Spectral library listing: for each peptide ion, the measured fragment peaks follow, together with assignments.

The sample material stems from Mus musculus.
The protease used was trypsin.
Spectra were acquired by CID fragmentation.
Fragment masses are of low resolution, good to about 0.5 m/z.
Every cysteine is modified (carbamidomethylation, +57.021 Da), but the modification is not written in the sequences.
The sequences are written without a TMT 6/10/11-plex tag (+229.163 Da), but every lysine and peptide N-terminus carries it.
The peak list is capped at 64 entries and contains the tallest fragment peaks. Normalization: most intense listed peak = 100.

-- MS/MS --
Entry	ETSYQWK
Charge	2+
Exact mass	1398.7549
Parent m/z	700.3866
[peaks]
- 225.16;5.5
- 230.18;4.1
- 233.24;4.6
- 242.18;12.0
- 312.22;4.1
- 330.25;92.4
- 331.22;4.4
- 353.26;4.7
- 354.23;3.3
- 359.22;7.0
- 371.19;56.6
- 371.90;3.1
- 376.26;11.1 y1
- 377.17;2.3 y1 13C
- 441.18;3.8
- 459.23;21.2
- 460.29;4.7
- 524.12;2.6
- 534.20;7.5
- 543.08;2.3
- 547.23;4.4 b3
- 552.13;25.2
- 562.27;13.3 y2
- 569.21;11.2
- 585.60;7.4
- 586.28;2.6
- 621.43;2.6
- 641.31;2.5
- 647.13;10.9
- 647.89;9.8
- 650.17;14.3
- 658.06;4.1
- 664.26;4.6
- 665.30;26.0
- 667.93;5.9
- 669.27;2.7
- 672.37;2.6 y3-H2O
- 673.75;8.8
- 675.72;2.6
- 677.24;3.3
- 678.40;15.2
- 679.28;3.9
- 679.94;5.5
- 682.24;100.0 a4
- 683.28;21.5
- 685.36;2.2
- 687.74;2.9
- 688.74;4.3
- 690.20;8.5 y3
- 691.47;41.0 precursor-H2O++
- 694.20;3.5
- 710.20;4.2 b4
- 838.42;12.9 b5
- 853.37;6.0 y4
- 940.33;7.7 y5
- 1024.26;9.8 b6
- 1041.45;16.9 y6
- 1042.48;3.1 y6 13C
- 1170.44;7.0
- 1241.45;7.4
- 1242.44;13.1
- 1243.48;5.3
- 1244.57;7.7
- 1245.54;12.5
ID confidence: 99%